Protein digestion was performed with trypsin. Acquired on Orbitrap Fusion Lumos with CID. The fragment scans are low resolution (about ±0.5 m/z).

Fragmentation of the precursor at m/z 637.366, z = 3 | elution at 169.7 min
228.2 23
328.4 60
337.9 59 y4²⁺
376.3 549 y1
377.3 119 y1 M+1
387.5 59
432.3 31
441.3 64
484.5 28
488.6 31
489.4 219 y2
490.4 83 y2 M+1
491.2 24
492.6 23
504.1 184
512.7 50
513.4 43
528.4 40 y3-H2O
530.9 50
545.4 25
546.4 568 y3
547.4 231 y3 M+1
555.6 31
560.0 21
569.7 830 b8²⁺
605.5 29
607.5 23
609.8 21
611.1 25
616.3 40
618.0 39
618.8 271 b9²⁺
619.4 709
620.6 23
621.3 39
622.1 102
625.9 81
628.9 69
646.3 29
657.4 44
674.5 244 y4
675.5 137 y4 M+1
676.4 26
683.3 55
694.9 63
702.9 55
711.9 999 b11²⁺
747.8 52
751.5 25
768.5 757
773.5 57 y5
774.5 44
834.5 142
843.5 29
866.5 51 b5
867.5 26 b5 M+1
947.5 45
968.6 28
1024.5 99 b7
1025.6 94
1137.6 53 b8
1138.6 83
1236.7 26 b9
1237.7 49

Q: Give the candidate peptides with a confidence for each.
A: [+229.1629]-C[+57.0215]LEAYTGIVQGLK[+229.1629] (99%)

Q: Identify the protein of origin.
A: Importin subunit beta-1 (KPNB1, Q14974), residues 765 to 777.

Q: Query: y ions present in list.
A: y1, y2, y3, y4 and y5.

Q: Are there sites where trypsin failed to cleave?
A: No, none.